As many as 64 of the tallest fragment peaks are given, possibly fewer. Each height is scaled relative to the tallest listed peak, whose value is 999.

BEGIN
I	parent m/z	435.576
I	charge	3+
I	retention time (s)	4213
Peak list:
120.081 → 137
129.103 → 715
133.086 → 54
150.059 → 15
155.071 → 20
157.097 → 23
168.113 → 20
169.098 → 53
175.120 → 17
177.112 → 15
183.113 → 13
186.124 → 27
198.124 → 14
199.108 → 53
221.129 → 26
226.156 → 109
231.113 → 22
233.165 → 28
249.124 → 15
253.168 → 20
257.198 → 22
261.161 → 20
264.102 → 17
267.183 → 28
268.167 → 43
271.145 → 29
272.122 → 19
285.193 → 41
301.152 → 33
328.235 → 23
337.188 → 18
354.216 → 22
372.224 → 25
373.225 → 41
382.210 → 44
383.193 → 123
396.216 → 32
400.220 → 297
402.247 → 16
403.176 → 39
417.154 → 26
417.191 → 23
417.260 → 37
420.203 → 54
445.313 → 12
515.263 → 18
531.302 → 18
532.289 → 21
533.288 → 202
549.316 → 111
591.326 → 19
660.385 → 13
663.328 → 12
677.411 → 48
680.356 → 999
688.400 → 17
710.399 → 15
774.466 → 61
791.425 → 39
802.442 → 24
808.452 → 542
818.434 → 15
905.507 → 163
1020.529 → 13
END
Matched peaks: y(1) (150.059), y(2) (264.102), y(3) (420.203), y(4) (533.288), y(5) (680.356), y(6) (808.452), y(7) (905.507), y(8) (1020.529), b(2) (186.124), b(3) (285.193), b(4) (400.220), y(3)-NH3 (403.176), y(5)-NH3 (663.328), y(6)-NH3 (791.425), y(6)-NH3^2+ (396.216), b(2)-H2O (168.113), b(2)-NH3 (169.098), b(3)-H2O (267.183), b(3)-NH3 (268.167), b(4)-H2O (382.210), b(4)-NH3 (383.193), a(3) (257.198), a(4) (372.224), internal GV-CO (129.103), internal GV (157.097), internal PK (226.156), internal FL-CO (233.165), internal FL (261.161), internal GVD (272.122), internal PKF (373.225), internal FLR (417.260), internal FLRN (531.302), imm. F (120.081)
Likeliest peptide: KGVDPKFLRNM
Probability: 0.99
PTMs: none | Matched intensity: 83% | Cleavages seen: 9 of 10 | Protein: Large ribosomal subunit protein eL29 (RPL29, P47914) | Residues: 33-43 | Observed mass: 1303.706 Da

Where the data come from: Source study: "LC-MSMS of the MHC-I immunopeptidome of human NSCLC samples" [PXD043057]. The specimen is from Homo sapiens. A protease was not used on the sample before the peptides were measured. The spectra were recorded on orbitrap.